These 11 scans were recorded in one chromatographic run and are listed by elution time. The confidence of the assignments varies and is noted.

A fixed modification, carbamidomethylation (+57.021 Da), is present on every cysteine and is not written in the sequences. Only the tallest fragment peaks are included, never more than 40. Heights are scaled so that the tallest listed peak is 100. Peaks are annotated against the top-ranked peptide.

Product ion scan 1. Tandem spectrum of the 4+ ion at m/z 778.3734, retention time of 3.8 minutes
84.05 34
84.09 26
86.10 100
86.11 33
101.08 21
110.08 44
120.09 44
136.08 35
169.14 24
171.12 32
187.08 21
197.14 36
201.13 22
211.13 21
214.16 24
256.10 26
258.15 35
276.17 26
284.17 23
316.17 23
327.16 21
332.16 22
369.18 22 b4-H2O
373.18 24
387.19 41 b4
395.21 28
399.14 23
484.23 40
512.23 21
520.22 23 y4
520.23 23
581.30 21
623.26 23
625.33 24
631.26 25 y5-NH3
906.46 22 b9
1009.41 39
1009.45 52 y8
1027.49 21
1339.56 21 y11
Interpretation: IGESVFTTAIQICTHLGCIPTYQDEEK (0.60)

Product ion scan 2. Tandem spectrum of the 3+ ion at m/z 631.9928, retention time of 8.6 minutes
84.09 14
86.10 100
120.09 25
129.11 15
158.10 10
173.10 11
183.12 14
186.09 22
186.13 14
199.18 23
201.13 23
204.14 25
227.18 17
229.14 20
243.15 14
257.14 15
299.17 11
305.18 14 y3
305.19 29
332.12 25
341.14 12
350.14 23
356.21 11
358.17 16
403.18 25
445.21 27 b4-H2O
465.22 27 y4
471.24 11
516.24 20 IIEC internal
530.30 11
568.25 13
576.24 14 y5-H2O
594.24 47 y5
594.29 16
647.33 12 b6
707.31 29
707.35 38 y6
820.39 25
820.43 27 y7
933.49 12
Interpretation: LDFSIANAEIIIECTGK (0.90)
Molecular formula: C83H136N20O28S
Calculated monoisotopic mass: 1892.9554 Da
Cleavages seen: 6 of 16
Protein: Type I glyceraldehyde-3-phosphate dehydrogenase (gap, A0A7K1NZP3)

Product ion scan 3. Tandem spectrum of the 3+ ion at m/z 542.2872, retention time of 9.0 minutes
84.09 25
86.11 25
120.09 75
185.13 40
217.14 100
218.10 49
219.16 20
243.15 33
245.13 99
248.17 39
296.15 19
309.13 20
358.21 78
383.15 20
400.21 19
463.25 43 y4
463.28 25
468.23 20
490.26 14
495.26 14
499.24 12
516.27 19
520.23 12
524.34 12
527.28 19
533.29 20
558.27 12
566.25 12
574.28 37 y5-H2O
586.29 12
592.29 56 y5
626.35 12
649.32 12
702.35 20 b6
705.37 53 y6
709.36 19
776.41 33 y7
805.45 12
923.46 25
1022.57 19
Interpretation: NMPFIVFALESQTK (0.90)
Molecular formula: C75H117N17O21S
Calculated monoisotopic mass: 1623.8331 Da
Cleavages seen: 5 of 13
Protein: DNA polymerase I (polA, P56105)

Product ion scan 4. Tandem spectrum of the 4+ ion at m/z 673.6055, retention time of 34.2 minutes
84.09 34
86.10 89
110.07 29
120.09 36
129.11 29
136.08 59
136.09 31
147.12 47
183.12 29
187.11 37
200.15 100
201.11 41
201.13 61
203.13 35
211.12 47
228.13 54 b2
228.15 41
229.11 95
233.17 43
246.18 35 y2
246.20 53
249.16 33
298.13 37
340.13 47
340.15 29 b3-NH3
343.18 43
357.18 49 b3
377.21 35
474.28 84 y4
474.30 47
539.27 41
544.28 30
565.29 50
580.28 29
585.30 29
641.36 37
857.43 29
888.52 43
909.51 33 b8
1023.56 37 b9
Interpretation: NIEKPVLDNIFLYSVDDLEPMVK (0.90)
Molecular formula: C123H195N27O38S
Calculated monoisotopic mass: 2690.3877 Da
Cleavages seen: 6 of 22
Protein: Glutamyl-tRNA reductase (hemA, A0AAW9KNG6)

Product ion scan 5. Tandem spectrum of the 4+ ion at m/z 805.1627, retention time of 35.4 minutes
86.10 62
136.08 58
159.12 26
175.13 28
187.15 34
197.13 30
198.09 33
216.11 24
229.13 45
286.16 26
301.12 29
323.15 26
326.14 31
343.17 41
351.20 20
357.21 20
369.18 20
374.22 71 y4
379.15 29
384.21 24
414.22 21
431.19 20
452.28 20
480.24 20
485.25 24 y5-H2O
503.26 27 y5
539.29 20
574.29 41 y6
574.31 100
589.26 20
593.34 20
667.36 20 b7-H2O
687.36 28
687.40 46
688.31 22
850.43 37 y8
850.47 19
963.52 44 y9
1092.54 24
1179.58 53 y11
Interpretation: SVNTLLGLANDINQNLDDKSEIYIAEAGAR (0.30) / SVNTLLGIANDINQNLDDKSEIYIAEAGAR (0.30)
Leucine and isoleucine cannot be told apart here.

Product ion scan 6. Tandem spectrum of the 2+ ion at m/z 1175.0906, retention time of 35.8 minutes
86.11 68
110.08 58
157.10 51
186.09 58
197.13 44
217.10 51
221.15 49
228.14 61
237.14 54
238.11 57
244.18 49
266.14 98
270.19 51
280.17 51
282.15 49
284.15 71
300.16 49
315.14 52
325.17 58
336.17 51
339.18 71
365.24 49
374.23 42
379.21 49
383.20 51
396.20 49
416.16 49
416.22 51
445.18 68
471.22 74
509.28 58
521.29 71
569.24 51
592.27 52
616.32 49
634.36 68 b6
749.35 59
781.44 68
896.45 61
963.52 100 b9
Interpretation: GVVHQLITDLAVFEFSNNAM[+15.9949]K (0.60)

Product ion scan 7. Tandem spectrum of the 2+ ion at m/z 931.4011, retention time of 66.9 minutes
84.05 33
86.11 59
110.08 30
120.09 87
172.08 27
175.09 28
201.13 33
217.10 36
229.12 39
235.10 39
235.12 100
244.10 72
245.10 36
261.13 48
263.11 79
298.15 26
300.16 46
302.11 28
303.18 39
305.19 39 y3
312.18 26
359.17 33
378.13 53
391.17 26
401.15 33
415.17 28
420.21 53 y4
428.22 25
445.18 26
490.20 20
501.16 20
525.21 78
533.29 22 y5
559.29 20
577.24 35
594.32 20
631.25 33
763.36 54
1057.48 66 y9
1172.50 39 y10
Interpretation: DFQDALDFFDDLDASK (0.90)
Molecular formula: C83H116N18O31
Calculated monoisotopic mass: 1860.8054 Da
Cleavages seen: 5 of 15

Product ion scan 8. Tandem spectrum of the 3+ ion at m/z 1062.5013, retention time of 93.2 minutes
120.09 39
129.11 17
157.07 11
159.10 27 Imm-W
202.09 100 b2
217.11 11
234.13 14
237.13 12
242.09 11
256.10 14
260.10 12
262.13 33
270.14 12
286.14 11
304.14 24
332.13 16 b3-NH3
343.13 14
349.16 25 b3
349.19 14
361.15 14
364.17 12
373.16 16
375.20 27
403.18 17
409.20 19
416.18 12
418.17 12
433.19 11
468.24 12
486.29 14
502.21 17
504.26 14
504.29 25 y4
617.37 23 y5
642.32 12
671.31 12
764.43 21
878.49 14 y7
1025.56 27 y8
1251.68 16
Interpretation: SNFFNSASDVWTYGVGSDLLFNFINDKK (0.60)

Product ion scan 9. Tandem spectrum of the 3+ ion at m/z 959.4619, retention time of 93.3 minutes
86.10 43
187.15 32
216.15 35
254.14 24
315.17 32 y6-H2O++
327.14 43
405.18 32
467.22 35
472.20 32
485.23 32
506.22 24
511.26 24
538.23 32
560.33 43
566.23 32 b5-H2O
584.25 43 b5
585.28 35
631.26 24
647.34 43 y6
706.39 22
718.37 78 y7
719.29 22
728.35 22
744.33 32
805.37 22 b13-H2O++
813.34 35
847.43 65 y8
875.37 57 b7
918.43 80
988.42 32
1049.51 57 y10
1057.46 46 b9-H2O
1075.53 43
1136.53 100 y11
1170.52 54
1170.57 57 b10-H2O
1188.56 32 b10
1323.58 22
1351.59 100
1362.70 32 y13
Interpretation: MLDSHYQISIYYIISMAEASSNLAR (0.90)
Molecular formula: C127H198N32O40S2
Calculated monoisotopic mass: 2875.3885 Da
Cleavages seen: 9 of 24
Protein: Glutamyl-tRNA(Gln) amidotransferase subunit A (gatA, P56114)

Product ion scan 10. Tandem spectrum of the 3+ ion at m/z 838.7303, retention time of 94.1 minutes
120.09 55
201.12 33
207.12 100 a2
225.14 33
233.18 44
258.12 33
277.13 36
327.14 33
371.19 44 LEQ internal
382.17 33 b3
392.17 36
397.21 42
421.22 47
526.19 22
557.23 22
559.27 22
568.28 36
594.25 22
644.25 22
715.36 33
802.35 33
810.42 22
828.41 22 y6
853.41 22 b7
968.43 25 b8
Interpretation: AYFLEQTDSEIFELIFEEYK (0.60)

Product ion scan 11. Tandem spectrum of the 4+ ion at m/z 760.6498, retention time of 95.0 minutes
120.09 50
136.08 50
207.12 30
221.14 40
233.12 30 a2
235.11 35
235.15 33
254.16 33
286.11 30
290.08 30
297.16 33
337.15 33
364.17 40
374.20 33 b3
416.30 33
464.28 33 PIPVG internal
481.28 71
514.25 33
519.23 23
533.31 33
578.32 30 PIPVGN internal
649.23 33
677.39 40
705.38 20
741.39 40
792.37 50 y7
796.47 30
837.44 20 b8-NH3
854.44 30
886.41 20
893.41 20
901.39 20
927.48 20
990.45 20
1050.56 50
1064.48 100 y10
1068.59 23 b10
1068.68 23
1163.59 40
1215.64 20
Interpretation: YPIPVGNLLTFLASINYVGNTSCEVGIK (0.60)

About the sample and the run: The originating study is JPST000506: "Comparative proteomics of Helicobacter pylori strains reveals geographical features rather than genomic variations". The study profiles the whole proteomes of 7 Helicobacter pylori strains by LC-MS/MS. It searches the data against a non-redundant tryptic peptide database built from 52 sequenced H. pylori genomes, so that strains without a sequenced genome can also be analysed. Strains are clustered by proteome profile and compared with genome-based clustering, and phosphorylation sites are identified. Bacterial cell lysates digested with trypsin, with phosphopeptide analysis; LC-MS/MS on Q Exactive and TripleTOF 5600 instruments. The sample: organism: Helicobacter pylori. The protease used was trypsin.